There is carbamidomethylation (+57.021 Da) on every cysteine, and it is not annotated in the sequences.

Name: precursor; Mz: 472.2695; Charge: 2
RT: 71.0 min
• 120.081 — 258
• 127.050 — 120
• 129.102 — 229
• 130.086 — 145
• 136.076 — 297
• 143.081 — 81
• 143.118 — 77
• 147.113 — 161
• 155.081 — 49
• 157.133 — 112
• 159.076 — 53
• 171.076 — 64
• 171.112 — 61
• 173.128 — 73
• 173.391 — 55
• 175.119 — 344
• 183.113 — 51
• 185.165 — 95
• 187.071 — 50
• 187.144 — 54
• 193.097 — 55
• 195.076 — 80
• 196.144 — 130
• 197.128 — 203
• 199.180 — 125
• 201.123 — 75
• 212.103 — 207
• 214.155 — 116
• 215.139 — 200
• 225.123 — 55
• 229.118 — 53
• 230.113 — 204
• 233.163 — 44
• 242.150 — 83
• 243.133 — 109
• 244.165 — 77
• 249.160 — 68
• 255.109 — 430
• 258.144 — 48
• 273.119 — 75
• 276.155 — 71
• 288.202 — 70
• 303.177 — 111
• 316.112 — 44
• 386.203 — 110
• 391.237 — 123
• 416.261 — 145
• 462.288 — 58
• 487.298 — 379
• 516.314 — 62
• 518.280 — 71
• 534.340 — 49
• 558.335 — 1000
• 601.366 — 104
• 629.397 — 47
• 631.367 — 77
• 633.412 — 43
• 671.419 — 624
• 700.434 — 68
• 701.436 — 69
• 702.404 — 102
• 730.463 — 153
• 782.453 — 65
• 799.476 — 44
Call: (carb)-TQIAALQR, strong
Mods: carbamylation on the N-terminus
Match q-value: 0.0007
Observed mass: 942.524 Da
Order taken from the database: none
Fragment matches: 558.335 = y5+ | 671.419 = y6+ | 255.109 = b2-H2O+ | 487.298 = y4+ | 175.119 = y1+ | 416.261 = y3+ | 303.177 = y2+ | 386.203 = b3+ | 273.119 = b2+ | 782.453 = y7-NH3+ | 799.476 = y7+

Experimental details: Recorded for this sample: organism: human gut microbiota; material: fecal microbes (stool). Digestion protease: trypsin. Instrument and fragmentation method: Orbitrap Fusion, HCD.